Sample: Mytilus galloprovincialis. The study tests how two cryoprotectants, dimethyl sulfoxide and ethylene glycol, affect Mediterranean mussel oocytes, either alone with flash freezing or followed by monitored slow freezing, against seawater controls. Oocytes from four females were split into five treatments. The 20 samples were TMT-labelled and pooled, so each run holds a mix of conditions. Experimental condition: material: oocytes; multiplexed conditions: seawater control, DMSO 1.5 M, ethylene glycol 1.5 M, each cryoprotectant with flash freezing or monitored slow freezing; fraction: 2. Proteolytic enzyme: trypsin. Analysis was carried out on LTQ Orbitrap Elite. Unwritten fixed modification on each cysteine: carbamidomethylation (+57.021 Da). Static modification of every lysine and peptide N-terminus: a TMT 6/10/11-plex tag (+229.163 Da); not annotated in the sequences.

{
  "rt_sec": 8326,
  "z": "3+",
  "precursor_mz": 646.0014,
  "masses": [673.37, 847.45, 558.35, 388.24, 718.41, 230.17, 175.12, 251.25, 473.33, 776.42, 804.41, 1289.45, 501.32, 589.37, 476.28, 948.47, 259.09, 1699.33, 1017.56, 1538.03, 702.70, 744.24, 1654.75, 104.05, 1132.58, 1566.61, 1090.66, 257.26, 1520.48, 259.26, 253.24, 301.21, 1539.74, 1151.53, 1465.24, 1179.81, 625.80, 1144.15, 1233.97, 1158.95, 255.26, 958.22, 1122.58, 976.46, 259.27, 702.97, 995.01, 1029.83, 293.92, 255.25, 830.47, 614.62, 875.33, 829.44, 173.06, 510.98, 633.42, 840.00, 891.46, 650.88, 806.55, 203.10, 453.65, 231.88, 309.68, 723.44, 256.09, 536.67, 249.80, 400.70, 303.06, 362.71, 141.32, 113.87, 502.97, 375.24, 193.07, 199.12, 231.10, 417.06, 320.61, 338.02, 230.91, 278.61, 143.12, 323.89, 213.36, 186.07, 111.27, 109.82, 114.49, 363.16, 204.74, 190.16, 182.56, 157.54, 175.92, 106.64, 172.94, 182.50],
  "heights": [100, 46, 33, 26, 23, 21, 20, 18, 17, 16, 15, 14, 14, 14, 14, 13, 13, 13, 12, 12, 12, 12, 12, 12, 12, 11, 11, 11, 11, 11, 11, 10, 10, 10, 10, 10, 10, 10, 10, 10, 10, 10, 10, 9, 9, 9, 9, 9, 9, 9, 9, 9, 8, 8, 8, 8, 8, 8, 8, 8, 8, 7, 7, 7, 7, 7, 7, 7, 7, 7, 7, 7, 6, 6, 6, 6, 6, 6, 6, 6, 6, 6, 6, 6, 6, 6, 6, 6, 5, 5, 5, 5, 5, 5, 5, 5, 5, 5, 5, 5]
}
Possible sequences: {"ASIGN(+0.98)MN(+0.98)GIEEITTVR": "99%"}
Mods: deamidation on N5 and deamidation on N7 | Formula: C78[13C]4H139N20[15N]O30S | Intensity explained: 41% | Backbone bonds with an ion: 14 of 15 | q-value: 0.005 | Species: Mytilus galloprovincialis | Observed mass: 1934.982 Da | Residues whose order the peaks leave open: T14-V15
Fragment annotation: imm M (104.05); y1 (175.12); intact tag (230.17); b1 (301.21); y3 (375.24); b2 (388.24); a3 (473.33); y4 (476.28); b3 (501.32); b4 (558.35); y5 (589.37); b5 (673.37); y6 (718.41); a6 (776.42); b6 (804.41); y7-H2O (829.44); y7 (847.45); a8 (948.47); b8 (976.46); y9 (1017.56); y10 (1132.58)